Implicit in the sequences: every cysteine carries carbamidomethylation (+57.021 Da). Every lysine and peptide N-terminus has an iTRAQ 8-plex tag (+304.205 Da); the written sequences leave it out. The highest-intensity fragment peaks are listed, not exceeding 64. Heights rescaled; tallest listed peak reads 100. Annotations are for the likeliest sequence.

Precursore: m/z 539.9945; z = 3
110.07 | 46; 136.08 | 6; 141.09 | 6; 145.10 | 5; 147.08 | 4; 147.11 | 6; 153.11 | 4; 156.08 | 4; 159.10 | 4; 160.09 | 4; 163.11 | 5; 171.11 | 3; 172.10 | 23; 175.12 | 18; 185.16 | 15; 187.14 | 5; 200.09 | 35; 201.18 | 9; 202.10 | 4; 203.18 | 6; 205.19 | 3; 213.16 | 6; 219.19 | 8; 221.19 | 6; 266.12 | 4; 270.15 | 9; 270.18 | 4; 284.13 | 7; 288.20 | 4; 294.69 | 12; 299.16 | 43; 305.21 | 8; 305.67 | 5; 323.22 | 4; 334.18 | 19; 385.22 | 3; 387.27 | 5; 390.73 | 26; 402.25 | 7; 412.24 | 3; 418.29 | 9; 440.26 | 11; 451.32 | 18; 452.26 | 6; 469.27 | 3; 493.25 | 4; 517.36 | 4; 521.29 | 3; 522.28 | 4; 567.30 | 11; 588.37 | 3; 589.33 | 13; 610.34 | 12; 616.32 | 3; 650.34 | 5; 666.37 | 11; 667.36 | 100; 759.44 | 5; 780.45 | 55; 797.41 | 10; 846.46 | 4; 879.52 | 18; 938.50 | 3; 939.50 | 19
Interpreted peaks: -
Peptide call: no reliable match
Neutral mass: 1616.962 Da

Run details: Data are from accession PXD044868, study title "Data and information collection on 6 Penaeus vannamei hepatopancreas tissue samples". In terms of species, the sample is from Penaeus vannamei. Sample conditions: material: hepatopancreas; treatment: white spot syndrome virus infection; time: 12 h post infection. Protease for the digest: trypsin. Source instrument: Q Exactive HF.